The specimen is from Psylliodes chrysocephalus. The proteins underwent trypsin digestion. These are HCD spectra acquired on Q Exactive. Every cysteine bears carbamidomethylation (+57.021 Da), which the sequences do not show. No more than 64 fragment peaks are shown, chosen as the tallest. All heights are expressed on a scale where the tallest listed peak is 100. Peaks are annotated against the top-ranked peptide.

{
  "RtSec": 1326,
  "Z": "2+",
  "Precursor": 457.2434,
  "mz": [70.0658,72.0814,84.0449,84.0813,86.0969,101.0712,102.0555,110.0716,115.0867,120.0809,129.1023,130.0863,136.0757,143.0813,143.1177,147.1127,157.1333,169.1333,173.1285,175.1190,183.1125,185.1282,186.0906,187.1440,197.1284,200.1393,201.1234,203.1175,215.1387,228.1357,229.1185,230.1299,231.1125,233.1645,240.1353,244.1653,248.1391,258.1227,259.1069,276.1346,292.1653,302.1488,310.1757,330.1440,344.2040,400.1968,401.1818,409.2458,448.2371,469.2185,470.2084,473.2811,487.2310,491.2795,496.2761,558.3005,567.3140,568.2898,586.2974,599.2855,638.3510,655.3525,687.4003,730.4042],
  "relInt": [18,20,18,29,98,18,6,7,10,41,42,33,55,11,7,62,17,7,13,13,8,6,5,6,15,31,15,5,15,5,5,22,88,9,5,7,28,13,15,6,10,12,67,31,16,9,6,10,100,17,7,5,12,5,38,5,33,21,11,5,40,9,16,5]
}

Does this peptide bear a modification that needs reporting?
No, there is none to report.

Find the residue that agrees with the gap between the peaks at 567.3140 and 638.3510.
Peak-to-peak difference 71.0370; matches alanine (A), residue mass 71.0371.

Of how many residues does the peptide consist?
8 residues in total.

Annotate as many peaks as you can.
72.0814,imm V
84.0449,imm Q-NH3
84.0813,imm K-NH3
101.0712,a1+
115.0867,internal-AA-CO
120.0809,imm F
129.1023,y1-H2O+
130.0863,y1-NH3+
136.0757,imm Y
143.0813,internal-AA
147.1127,y1+
248.1391,a2+
258.1227,b2-H2O+
259.1069,b2-NH3+
276.1346,b2+
292.1653,y2-H2O+
310.1757,y2+
330.1440,b3-NH3+
400.1968,b4-H2O+
401.1818,b4-NH3+
409.2458,y3+
448.2371,parent-H2O++
487.2310,b5-H2O+
496.2761,y4+
567.3140,y5+
586.2974,b6-H2O+
638.3510,y6+

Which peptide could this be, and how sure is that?
QFAASVYK [99%]

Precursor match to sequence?
Calculated m/z 457.2425 implies an error of +1.9 ppm.